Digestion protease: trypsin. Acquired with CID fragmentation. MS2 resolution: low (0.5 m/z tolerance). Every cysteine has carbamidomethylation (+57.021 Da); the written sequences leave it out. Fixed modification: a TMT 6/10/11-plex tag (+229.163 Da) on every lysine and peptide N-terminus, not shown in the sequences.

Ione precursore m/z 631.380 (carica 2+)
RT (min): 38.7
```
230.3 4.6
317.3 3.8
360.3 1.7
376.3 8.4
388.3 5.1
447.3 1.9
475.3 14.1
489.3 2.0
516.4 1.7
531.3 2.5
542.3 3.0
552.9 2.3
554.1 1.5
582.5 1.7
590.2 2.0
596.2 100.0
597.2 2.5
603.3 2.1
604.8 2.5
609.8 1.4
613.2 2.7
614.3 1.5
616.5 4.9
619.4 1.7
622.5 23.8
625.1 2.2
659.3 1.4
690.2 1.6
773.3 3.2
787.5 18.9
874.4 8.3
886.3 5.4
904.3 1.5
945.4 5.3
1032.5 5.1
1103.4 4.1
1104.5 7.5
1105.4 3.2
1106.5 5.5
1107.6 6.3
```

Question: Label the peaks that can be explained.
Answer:
b1+: 317.3
y1+: 376.3
b2+: 388.3
a3+: 447.3
b3+: 475.3
y2+: 489.3
y3+: 603.3
precursor-H2O++: 622.5
b5+: 659.3
b6+: 773.3
y5+: 787.5
y6+: 874.4
b7+: 886.3
y7+: 945.4

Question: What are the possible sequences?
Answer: SASPSNIK
Conf.: firm, 99%
Other possibilities: nothing close

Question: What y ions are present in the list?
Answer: y1, y2, y3, y5, y6 and y7.

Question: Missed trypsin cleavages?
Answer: No missed cleavages.

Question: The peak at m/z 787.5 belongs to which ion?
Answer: At m/z 787.5 the ion is y5+, which denotes the last 5 residues (PSNIK), charge 1+.

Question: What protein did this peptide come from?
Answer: SNF-related serine/threonine-protein kinase (Snrk, Q8VDU5), residues 349 to 356.